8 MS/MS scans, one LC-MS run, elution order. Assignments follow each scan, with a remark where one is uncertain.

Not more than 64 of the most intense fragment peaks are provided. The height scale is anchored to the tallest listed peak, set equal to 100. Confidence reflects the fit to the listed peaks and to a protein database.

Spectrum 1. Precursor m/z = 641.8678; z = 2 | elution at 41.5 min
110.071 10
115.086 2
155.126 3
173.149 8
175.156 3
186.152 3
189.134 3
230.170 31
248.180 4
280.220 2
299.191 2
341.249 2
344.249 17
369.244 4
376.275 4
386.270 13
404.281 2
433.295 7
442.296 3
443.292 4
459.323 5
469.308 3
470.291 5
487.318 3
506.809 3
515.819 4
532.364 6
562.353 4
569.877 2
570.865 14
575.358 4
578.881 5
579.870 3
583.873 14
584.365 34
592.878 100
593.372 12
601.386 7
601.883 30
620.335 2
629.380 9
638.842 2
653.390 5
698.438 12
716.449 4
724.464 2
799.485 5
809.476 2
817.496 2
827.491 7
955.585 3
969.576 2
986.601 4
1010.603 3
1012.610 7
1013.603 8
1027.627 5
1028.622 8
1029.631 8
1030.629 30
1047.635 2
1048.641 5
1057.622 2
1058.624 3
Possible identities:
1) (tmt)-RTPS(ph)VGK(tmt): 99%
Peaks accounted for:
230.170: tag ion
376.275: y1
386.270: b1
433.295: y2
459.323: a2
469.308: b2-H2O
470.291: b2-NH3
487.318: b2
532.364: y3
584.365: b3
592.878: precursor-H3PO4++
601.386: y4-H3PO4
653.390: b4-H3PO4
698.438: y5-H3PO4
799.485: y6-H3PO4
809.476: b6-H3PO4

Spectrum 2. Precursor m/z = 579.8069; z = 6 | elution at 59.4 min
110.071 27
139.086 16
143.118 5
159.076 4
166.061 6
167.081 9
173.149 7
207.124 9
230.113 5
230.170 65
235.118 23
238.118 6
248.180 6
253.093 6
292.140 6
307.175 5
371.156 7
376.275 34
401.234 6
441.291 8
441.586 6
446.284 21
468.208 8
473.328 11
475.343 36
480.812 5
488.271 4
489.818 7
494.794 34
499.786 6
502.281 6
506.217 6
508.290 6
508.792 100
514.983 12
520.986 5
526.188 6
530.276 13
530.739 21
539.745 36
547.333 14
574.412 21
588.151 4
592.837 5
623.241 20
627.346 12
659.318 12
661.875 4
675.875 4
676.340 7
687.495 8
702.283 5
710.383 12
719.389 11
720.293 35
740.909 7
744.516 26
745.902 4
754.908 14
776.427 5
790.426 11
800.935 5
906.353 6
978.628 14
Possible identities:
1) (tmt)-GNEEK(tmt)PAS(ph)PSAAVPPGTDHDPHGLVVK(tmt): 99%
Peaks accounted for:
110.071: immonium H
159.076: internal SA
207.124: internal PH-CO
230.113: internal SAA
230.170: tag ion
235.118: internal PH
253.093: internal DH
292.140: internal PHG
371.156: internal PGTD
376.275: y1
401.234: b2
441.291: y6++
468.208: internal PPGTD
475.343: y2
489.818: y7++
499.786: b5-H2O++
502.281: a3
508.792: b5++
530.276: b3
547.333: y8++
574.412: y3
592.837: b7++
623.241: internal PGTDHD
627.346: b8-H3PO4++
659.318: b4
675.875: b9-H3PO4++
676.340: b8++
687.495: y4
719.389: b10-H3PO4++
744.516: y5
754.908: b11-H3PO4++
790.426: b12-H3PO4++
800.935: y13++
978.628: y7

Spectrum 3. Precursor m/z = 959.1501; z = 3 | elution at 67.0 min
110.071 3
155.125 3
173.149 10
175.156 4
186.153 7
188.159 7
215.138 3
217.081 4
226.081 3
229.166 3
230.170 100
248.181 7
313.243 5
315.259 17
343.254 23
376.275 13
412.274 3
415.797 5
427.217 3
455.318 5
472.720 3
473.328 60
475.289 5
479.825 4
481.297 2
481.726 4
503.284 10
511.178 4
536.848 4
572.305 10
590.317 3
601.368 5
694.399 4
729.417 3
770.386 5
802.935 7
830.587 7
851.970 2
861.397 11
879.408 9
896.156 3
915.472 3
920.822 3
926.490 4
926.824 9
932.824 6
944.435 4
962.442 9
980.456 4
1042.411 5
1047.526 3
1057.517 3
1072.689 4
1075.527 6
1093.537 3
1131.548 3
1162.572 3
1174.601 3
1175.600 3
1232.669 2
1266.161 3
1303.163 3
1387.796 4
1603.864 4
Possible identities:
1) (tmt)-LC(cam)SSSDT(ph)LVSEGEENQK(tmt)PK(tmt): 35%
2) (tmt)-LC(cam)SSS(ph)DTLVSEGEENQK(tmt)PK(tmt): 25%
3) (tmt)-LC(cam)SS(ph)SDTLVSEGEENQK(tmt)PK(tmt): 25%
4) (tmt)-LC(cam)S(ph)SSDTLVSEGEENQK(tmt)PK(tmt): 5%
Peaks accounted for for the first candidate:
217.081: internal SE
230.170: tag ion
315.259: a1
343.254: b1
376.275: y1
415.797: y3++
455.318: y2-H2O
473.328: y2
475.289: a2
479.825: y4++
503.284: b2
536.848: y5++
572.305: b3-H2O
590.317: b3
601.368: y6++
694.399: y8++
830.587: y3
851.970: y11++
861.397: b6-H2O
879.408: b6
926.490: precursor-H3PO4+++
926.824: precursor-H3PO4+++ isotope
962.442: b7-H3PO4
1042.411: b7-H2O
1047.526: y14-H2O++
1072.689: y5
1075.527: b8-H3PO4
1174.601: b9-H3PO4
1175.600: b9-H3PO4 isotope
1387.796: y8
1603.864: y10

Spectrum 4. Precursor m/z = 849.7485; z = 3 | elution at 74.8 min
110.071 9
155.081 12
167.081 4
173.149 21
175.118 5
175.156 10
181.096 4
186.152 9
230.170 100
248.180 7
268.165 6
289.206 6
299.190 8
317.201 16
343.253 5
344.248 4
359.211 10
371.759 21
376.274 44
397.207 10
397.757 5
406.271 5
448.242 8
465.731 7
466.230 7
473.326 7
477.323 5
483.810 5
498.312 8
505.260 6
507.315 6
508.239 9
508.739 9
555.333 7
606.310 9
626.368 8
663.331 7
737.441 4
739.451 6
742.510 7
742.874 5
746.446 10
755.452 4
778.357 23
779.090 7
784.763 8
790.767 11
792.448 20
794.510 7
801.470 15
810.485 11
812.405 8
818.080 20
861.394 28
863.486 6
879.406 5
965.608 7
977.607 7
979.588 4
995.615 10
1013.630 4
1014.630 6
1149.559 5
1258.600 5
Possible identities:
1) (tmt)-SMGTGDT(ph)PGLEVPSS(ph)PLRK(tmt): 95%
Peaks accounted for:
230.170: tag ion
268.165: internal PGL
289.206: a1
317.201: b1
371.759: y4++
376.274: y1
397.207: internal PGLE
406.271: y5-H3PO4++
448.242: b2
498.312: y7-H3PO4++
505.260: b3
606.310: b4
663.331: b5
742.510: y4
778.357: b6
861.394: b7-H3PO4
995.615: y7-H3PO4

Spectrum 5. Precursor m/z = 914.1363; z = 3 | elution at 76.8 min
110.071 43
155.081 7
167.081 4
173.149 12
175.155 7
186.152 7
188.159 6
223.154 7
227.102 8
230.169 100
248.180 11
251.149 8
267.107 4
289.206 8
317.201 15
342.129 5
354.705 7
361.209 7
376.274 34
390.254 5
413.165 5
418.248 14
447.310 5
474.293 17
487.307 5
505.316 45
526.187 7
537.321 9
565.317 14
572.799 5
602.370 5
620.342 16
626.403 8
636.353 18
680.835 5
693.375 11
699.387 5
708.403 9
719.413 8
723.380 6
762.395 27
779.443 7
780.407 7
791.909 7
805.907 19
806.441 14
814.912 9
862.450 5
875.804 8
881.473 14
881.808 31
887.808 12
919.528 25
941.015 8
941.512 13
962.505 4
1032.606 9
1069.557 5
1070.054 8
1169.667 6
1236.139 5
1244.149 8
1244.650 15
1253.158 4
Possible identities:
1) (tmt)-STFAGS(ph)PERESIHILSVDEK(tmt): 98%
Peaks accounted for:
110.071: immonium H
223.154: internal IH-CO
227.102: internal PE
230.169: tag ion
251.149: internal IH
289.206: a1
317.201: b1
376.274: y1
390.254: a2
418.248: b2
487.307: y2-H2O
505.316: y2
537.321: a3
565.317: b3
572.799: b9-H3PO4++
620.342: y3
636.353: b4
680.835: b11-H3PO4++
693.375: b5
719.413: y4
762.395: b6-H3PO4
805.907: b13-H3PO4++
806.441: y5
862.450: b14-H3PO4++
881.473: precursor-H3PO4+++
881.808: precursor-H3PO4+++ isotope
919.528: y6
941.015: y14++
941.512: y14++ isotope
962.505: b16-H3PO4++
1032.606: y7
1069.557: b18-H3PO4++
1070.054: b18-H3PO4++ isotope
1169.667: y8

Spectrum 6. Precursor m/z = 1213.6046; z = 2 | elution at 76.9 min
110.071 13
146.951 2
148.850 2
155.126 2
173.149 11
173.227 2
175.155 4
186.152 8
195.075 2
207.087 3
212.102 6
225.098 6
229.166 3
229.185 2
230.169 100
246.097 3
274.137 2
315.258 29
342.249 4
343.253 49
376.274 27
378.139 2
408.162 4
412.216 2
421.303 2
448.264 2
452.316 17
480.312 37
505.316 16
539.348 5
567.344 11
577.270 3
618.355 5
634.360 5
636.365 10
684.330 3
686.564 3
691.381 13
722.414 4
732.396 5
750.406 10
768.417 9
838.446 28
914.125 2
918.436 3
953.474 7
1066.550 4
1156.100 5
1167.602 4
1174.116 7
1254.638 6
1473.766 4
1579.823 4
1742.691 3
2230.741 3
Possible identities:
1) (tmt)-LHSS(ph)NPNLSTLDFGEEK(tmt): 80%
2) (tmt)-LHSSNPNLS(ph)TLDFGEEK(tmt): 20%
Peaks accounted for for the first candidate:
110.071: immonium H
207.087: internal HS-H2O
212.102: internal NP
225.098: internal HS
230.169: tag ion
315.258: a1
343.253: b1
376.274: y1
412.216: internal PNLS
452.316: a2
480.312: b2
505.316: y2
539.348: a3
567.344: b3
634.360: y3
636.365: b4-H3PO4
691.381: y4
750.406: b5-H3PO4
838.446: y5
953.474: y6
1066.550: y7
1167.602: y8
1254.638: y9

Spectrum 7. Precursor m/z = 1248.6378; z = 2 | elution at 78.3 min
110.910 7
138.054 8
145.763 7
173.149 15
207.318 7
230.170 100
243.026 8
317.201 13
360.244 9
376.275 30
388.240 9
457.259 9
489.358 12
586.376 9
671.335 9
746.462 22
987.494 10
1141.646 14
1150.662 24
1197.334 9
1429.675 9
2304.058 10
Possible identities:
1) (tmt)-SAS(ph)QS(ph)SLDK(tmt)LDQELK(tmt): 45%
2) (tmt)-SAS(ph)QSS(ph)LDK(tmt)LDQELK(tmt): 40%
3) (tmt)-SASQS(ph)S(ph)LDK(tmt)LDQELK(tmt): 5%
Peaks accounted for for the first candidate:
230.170: tag ion
317.201: b1
360.244: a2
376.275: y1
388.240: b2
457.259: b3-H3PO4
489.358: y2
586.376: internal LDK(tmt)
746.462: y4

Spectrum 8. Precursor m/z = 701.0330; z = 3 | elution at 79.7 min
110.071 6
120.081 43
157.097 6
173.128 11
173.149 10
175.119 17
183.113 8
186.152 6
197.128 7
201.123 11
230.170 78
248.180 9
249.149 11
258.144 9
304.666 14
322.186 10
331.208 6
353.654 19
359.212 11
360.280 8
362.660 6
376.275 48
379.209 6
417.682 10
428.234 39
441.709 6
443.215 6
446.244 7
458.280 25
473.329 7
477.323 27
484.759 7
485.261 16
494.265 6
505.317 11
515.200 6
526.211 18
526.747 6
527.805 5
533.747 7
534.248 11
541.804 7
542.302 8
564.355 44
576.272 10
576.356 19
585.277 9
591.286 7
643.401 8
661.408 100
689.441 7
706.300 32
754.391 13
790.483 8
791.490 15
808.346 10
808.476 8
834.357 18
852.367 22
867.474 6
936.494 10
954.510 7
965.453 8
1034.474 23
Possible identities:
1) (tmt)-ES(ph)PTQISIGAFPSTK(tmt): 90%
Peaks accounted for:
120.081: immonium F
173.128: internal IS-CO
183.113: internal IS-H2O
201.123: internal IS
230.170: tag ion
258.144: internal SIG
331.208: y4++
359.212: b1
376.275: y1
428.234: b2-H3PO4
477.323: y2
526.211: b2
564.355: y3
643.401: y4-H2O
661.408: y4
706.300: b4-H2O
754.391: b5-H3PO4
808.476: y5
834.357: b5-H2O
852.367: b5
867.474: b6-H3PO4
954.510: b7-H3PO4
965.453: b6
1034.474: b7-H2O

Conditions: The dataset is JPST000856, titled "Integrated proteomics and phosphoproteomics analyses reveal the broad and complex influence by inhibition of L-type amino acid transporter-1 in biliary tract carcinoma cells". The sample was taken from Homo sapiens. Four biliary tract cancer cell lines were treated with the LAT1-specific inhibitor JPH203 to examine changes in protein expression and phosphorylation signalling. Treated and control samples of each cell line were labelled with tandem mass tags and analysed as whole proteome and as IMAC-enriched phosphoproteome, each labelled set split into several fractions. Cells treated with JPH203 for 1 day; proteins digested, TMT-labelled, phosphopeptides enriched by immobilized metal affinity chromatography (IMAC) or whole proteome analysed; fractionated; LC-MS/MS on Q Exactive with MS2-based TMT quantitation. Sample conditions: strain: HuCCT1; material: biliary tract cancer cells; extract: IMAC phosphopeptide enrichment. The enzyme used for digestion was trypsin. Mass spectrometer: Q Exactive.